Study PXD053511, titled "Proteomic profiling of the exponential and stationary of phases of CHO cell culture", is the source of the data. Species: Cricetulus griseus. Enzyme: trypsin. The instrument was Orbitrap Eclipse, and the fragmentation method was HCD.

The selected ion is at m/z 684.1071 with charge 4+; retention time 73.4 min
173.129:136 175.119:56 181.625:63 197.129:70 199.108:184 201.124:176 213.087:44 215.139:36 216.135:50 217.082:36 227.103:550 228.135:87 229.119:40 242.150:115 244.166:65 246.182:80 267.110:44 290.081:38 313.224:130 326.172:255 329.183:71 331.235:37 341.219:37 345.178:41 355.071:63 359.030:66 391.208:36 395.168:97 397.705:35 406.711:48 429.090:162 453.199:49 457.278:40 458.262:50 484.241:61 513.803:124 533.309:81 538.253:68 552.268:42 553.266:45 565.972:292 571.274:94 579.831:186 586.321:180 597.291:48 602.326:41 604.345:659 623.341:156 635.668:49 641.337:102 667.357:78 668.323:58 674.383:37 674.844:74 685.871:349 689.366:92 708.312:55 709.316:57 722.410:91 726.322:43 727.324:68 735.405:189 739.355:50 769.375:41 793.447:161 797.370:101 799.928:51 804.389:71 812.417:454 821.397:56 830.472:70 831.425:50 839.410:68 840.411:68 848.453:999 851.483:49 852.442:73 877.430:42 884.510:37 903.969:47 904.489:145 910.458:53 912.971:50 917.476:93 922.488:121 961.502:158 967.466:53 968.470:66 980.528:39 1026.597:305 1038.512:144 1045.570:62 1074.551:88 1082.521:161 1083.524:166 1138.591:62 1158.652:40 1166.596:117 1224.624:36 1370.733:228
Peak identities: 246.18 [y2], 689.37 [y5], 804.39 [y6], 917.48 [y7], 1045.57 [y8], 1158.65 [y9], 579.83 [y9++], 1370.73 [y11], 685.87 [y11++], 735.41 [y12++], 799.93 [y13++], 848.45 [y14++], 565.97 [y14+++], 912.97 [y15++], 961.50 [y16++], 641.34 [y16+++], 1074.55 [y18++], 831.43 [y21+++], 242.15 [b3], 329.18 [b4], 457.28 [b5], 586.32 [b6], 812.42 [b8], 406.71 [b8++], 1038.51 [b10], 903.97 [y15-H2O++], 397.71 [b8-H2O++], 326.17 [int. PEV], 345.18 [int. SKE], 453.20 [int. EPEP], 458.26 [int. LSKE], 484.24 [int. KEPE], 538.25 [int. PEVPD], 552.27 [int. PEPEV]
Best match: GALSKEPEPEPEVPDIKLDWQEVK
ID confidence: 0.99
Modifications: none | Explained intensity: 44% | Backbone bonds with an ion: 16 of 23 | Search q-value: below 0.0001 | Source protein: Small ribosomal subunit protein uS5m (Mrps5, G3H025) | Organism: Cricetulus griseus
Likely also present: EHQPFSLQC[Carbamidomethyl]EAVYEALK (3+), giving 267.11 [b2], 331.24 [y3], 395.17 [b3], 623.34 [y5], 722.41 [y6], 726.32 [b6], 793.45 [y7], 839.41 [b7], 922.49 [y8], 967.47 [b8], 1082.52 [y9]